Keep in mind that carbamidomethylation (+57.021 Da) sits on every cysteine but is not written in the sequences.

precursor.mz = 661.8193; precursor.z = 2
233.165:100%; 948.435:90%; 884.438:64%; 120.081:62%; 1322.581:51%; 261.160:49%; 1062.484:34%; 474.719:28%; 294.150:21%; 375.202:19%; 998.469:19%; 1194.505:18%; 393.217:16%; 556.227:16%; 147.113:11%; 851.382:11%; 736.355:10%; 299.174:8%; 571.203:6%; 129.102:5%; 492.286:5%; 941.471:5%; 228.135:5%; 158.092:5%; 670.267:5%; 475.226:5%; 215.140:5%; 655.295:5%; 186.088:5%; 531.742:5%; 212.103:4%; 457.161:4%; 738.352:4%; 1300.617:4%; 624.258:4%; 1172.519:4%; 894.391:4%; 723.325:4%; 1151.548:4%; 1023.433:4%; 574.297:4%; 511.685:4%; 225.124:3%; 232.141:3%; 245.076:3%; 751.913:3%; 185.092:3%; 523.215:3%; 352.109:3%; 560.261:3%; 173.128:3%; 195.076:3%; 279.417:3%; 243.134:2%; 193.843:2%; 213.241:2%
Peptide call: FLNPDEDVVM(ox)K, almost certain, 99%
Modifications: oxidation on M10
Theoretical neutral mass: 1321.6224 Da
Precursor error: +1.2 ppm
Protein match: Uncharacterized protein LOC113491950 (LOC113491950, A0A7E5V9M9)
Residues: 755-765
Measured neutral mass: 1321.624 Da
Order taken from the database: F1-L2, E6-D7
Labelled peaks: 120.081 F immonium; 129.102 y1-H2O; 147.113 y1; 212.103 int. NP; 228.135 int. LN; 233.165 a2; 245.076 int. DE; 261.160 b2; 294.150 y2; 375.202 b3; 393.217 y3; 474.719 y8++; 492.286 y4; 531.742 y9++; 556.227 int. PDEDV; 655.295 int. PDEDVV; 736.355 y6; 851.382 y7; 884.438 y8-CH4SO; 948.435 y8; 1062.484 y9

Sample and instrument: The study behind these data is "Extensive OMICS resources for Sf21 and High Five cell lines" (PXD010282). The study covers Spodoptera frugiperda and Trichoplusia ni. Recorded for this sample: strain: High Five; material: cells; extract: tryptic peptides, high pH reversed-phase prefractionated; method: MaxQuant Andromeda peak list, HCD FTMS. Enzyme used for proteolysis: trypsin. Fragments with a clear isotope pattern were recalculated as singly charged ions.